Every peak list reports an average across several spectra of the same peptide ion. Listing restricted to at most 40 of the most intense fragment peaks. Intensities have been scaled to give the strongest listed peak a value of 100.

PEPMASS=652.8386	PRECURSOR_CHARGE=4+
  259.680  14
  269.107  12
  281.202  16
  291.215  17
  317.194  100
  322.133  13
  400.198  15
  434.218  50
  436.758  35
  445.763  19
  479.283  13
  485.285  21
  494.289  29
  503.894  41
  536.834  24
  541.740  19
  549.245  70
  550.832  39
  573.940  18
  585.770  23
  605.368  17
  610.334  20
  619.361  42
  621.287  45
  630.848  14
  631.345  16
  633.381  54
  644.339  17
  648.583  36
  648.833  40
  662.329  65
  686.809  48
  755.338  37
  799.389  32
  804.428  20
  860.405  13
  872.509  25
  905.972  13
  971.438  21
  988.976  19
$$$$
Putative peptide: (+144.10)-TK(+144.10)NGLSPIHMAAQGDHLDC(+57.02)VR (prob. 99%)
Modified residues: an iTRAQ 4-plex tag on the N-terminus, an iTRAQ 4-plex tag on K2 and carbamidomethylation on C19 | Formula: C104[13C]6H182N34[15N]2O33S2 | Theoretical neutral mass: 2607.3253 Da | Matched intensity: 59% | Residues the ladder does not order: T1-K2, G4-S6, P7-I8, A12-Q13, G14-D15, C19-R21
Peak assignments:
  259.680 b2^2
  269.107 int HM
  400.198 y6^2
  434.218 y3
  436.758 b6-17^2
  485.285 b7-17^2
  503.894 y13^3
  541.740 y9-17^2
  549.245 y4
  573.940 y15^3
  585.770 y10^2
  621.287 y11^2
  648.583 precursor-17^4
  648.833 precursor-17^4+i
  662.329 y5
  686.809 y12^2
  755.338 y13^2
  799.389 y6
  860.405 y15^2
  872.509 b6-17
  971.438 y8
  988.976 y18^2

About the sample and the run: The biological material was derived from Plasmodium falciparum. Fragmentation used: HCD.